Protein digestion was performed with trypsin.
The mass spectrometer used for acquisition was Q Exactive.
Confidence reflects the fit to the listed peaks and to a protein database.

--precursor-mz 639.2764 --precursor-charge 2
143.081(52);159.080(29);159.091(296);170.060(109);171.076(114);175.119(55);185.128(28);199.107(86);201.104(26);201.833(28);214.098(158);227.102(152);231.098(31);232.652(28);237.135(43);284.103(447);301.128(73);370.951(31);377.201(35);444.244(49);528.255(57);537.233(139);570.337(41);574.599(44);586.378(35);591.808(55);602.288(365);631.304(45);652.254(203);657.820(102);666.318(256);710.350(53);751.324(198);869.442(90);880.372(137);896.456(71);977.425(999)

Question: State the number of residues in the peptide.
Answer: The peptide has 10 residues.

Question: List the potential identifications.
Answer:
#1 WNPEVDC(cam)TEK 99%

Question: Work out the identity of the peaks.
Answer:
159.09 → W immonium
199.11 → internal-PE-CO
227.10 → internal-PE
231.10 → internal-TE
284.10 → b2-NH3
301.13 → b2
377.20 → y3
537.23 → y4
652.25 → y5
751.32 → y6
880.37 → y7
977.43 → y8

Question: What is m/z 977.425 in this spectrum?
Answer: m/z 977.425: y8, the last 8 residues (PEVDCTEK), charge 1+.

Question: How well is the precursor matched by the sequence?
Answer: The mass error is -0.9 ppm, as the calculated m/z is 639.2770.